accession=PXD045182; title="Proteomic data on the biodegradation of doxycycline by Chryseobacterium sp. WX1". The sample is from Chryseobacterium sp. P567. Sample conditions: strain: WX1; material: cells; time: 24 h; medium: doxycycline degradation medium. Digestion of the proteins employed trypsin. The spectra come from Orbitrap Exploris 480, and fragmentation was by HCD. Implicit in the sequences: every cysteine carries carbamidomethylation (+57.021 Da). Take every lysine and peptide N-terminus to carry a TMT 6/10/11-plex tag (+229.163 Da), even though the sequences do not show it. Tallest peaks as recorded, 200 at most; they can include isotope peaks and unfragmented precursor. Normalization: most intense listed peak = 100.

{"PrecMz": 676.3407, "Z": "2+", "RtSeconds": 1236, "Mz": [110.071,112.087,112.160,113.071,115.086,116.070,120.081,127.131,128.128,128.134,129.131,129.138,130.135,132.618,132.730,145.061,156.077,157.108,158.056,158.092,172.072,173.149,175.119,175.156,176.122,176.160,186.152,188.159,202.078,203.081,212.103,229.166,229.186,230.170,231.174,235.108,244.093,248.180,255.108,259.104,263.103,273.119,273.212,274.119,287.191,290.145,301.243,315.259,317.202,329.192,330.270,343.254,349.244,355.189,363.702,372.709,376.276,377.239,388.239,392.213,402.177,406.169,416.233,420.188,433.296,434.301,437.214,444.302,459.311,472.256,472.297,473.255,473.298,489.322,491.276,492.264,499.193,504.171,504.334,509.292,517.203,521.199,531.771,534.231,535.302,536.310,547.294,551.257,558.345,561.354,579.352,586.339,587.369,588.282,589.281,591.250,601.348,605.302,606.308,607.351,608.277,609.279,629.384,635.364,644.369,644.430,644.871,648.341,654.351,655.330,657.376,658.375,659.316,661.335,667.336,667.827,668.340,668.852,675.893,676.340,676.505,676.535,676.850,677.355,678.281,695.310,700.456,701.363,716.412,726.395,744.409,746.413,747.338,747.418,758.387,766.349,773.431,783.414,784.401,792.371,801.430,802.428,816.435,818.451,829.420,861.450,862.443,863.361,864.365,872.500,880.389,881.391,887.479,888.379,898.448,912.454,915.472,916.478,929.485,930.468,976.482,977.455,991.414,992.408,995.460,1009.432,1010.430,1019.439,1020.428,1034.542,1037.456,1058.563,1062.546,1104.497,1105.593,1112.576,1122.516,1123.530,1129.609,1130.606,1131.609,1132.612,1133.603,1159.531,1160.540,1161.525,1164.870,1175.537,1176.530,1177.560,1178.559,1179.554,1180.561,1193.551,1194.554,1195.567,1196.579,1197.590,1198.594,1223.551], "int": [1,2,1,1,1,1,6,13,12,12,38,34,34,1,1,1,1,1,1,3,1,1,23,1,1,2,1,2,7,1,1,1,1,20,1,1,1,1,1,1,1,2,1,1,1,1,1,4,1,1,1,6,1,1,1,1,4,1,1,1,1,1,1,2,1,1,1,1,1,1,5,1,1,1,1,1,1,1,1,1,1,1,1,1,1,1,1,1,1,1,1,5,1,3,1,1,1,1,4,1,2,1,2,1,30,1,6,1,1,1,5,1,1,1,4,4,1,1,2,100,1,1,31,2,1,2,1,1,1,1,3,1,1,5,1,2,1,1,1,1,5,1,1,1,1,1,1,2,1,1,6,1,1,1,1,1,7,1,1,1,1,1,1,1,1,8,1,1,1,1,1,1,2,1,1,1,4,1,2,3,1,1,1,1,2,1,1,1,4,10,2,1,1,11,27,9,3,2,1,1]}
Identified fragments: 175.119 (y1); 290.145 (y2); 437.214 (y3); 551.257 (y4); 608.277 (y5); 695.310 (y6); 766.349 (y7); 880.389 (y8); 1009.432 (y9); 343.254 (b1); 472.297 (b2); 586.339 (b3); 657.376 (b4); 744.409 (b5); 801.430 (b6); 915.472 (b7); 1062.546 (b8); 1177.560 (b9); 157.108 (y1-H2O); 158.092 (y1-NH3); 273.119 (y2-NH3); 420.188 (y3-NH3); 534.231 (y4-NH3); 591.250 (y5-NH3); 678.281 (y6-NH3); 863.361 (y8-NH3); 991.414 (y9-H2O); 726.395 (b5-H2O); 783.414 (b6-H2O); 784.401 (b6-NH3); 898.448 (b7-NH3); 1160.540 (b9-NH3); 315.259 (a1); 444.302 (a2); 558.345 (a3); 629.384 (a4); 716.412 (a5); 773.431 (a6); 887.479 (a7); 1034.542 (a8); 667.336 (prec-H2O++); 667.827 (prec-NH3++); 676.340 (prec++); 145.061 (int SG); 172.072 (int GN); 235.108 (int FD-CO); 244.093 (int EN); 259.104 (int SGN); 263.103 (int FD); 406.169 (int SGNF); 112.087 (immonium R-NH3); 120.081 (immonium F); 230.170 (tag ion); 127.131 (reporter); 128.128 (reporter); 128.134 (reporter); 129.131 (reporter); 129.138 (reporter); 130.135 (reporter); 176.122 (y1 iso1); 231.174 (tag ion iso1); 473.298 (b2 iso1); 609.279 (y5 iso1); 658.375 (b4 iso1); 802.428 (b6 iso1); 864.365 (y8-NH3 iso1); 881.391 (y8 iso1); 916.478 (b7 iso1); 1010.430 (y9 iso1); 1178.559 (b9 iso1); 1179.554 (b9 iso2); 1180.561 (b9 iso3)
Ranked matches: {"LENASGNFDR": "99%"}
Chemical formula: C54[13C]4H91N16[15N]O20
Theoretical neutral mass: 1350.6731 Da
Error: -4.6 ppm
Backbone bonds with an ion: 9 of 9
Protein: Efflux RND transporter periplasmic adaptor subunit (EU348_18565, A0A411DRV0)
Position in protein: 254-263
Order not fixed by the main ion series: none